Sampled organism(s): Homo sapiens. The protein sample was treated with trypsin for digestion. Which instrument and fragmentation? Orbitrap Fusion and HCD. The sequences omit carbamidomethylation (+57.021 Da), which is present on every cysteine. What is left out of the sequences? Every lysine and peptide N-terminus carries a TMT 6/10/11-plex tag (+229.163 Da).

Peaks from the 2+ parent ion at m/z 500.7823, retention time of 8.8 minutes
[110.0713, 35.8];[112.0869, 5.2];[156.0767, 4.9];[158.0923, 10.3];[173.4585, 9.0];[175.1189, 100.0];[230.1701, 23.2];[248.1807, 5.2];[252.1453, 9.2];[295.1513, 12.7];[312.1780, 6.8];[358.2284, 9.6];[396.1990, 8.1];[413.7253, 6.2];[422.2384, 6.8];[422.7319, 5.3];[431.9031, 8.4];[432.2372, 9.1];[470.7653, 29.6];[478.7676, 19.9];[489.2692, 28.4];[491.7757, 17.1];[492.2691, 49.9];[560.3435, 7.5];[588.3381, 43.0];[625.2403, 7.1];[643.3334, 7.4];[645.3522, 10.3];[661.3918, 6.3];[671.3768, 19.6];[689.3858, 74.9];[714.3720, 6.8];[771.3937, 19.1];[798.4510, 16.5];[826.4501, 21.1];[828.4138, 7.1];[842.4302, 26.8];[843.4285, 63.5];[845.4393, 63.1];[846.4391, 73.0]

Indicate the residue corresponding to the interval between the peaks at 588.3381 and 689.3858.
Peak-to-peak difference 101.0477; matches threonine (T), residue mass 101.0477.

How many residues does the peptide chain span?
It contains 7 residues.

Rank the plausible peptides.
GAMVTHR 99%

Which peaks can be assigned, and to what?
175.1189,y1
312.1780,y2
643.3334,y5
714.3720,y6
358.2284,b2
489.2692,b3
588.3381,b4
689.3858,b5
826.4501,b6
413.7253,b6^2
158.0923,y1-17
295.1513,y2-17
396.1990,y3-17
671.3768,b5-18
560.3435,a4
661.3918,a5
798.4510,a6
491.7757,p-18^2
492.2691,p-17^2
110.0713,imm. H
112.0869,imm. R-17
230.1701,tag ion

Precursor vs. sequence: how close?
The computed m/z is 500.7816; the error is therefore +1.4 ppm.

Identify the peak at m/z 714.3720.
The peak at m/z 714.3720 is y6: the last 6 residues (AMVTHR), charge 1+.